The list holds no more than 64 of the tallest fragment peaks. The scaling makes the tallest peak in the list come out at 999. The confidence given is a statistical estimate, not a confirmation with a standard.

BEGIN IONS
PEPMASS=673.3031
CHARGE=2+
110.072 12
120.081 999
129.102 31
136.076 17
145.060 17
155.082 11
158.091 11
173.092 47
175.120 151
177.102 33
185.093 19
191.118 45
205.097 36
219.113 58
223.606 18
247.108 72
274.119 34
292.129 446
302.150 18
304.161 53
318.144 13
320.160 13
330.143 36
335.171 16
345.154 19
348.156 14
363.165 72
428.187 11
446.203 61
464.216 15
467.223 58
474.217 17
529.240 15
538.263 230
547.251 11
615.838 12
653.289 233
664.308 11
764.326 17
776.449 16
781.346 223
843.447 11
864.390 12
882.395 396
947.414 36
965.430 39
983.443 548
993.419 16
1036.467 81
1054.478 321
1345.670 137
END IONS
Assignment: SGFATTQDAYER (99%)
Molecular formula: C57H84N16O22
Calculated monoisotopic mass: 1344.5946 Da
Precursor error: -2.2 ppm
Share of listed intensity explained: 90%
Backbone bonds with an ion: 10 of 11
From protein: GST C-terminal domain-containing protein (BJF96_g2439, A0A2J8DIH4)
Protein positions: 205-216
Observed mass: 1344.592 Da
Fragment ions: 120.081 (immonium F), 983.443 (y8), 292.129 (b3), 882.395 (y7), 1054.478 (y9), 653.289 (y5), 538.263 (y4), 781.346 (y6), 175.120 (y1), 1036.467 (y9-H2O), 363.165 (b4), 446.203 (b5-H2O), 219.113 (int FA), 467.223 (y3), 304.161 (y2), 173.092 (int AT), 191.118 (int FA-CO), 965.430 (y8-H2O), 205.097 (int GF), 274.119 (b3-H2O), 177.102 (int GF-CO), 345.154 (b4-H2O), 302.150 (int FAT-H2O), 764.326 (y6-NH3), 136.076 (immonium Y), 145.060 (b2), 335.171 (a4), 464.216 (b5), 320.160 (int FAT), 864.390 (y7-H2O), 158.091 (y1-NH3), 547.251 (b6-H2O), 155.082 (int AT-H2O)

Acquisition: The origin of the sample is Verticillium dahliae JR2. The study tests whether the clock proteins Frq and Frh of the plant pathogenic fungus Verticillium dahliae form a complex, and whether this depends on arginine 806 of Frh. GFP pull-downs from strains expressing Frh-GFP or Frh(R806H)-GFP were compared with a wild-type control carrying free GFP, in three biological replicates. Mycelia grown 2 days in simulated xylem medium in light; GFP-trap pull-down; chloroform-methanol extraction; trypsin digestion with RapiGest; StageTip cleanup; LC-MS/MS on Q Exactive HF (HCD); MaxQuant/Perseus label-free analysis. Conditions of this sample: strain: JR2; material: mycelium; medium: simulated xylem medium; time: 2 days; extract: GFP pull-down eluate. The enzyme used for digestion was trypsin. Instrument = Q Exactive HF. Multiply charged fragments may be listed at their singly charged m/z, since the data were charge-deconvoluted.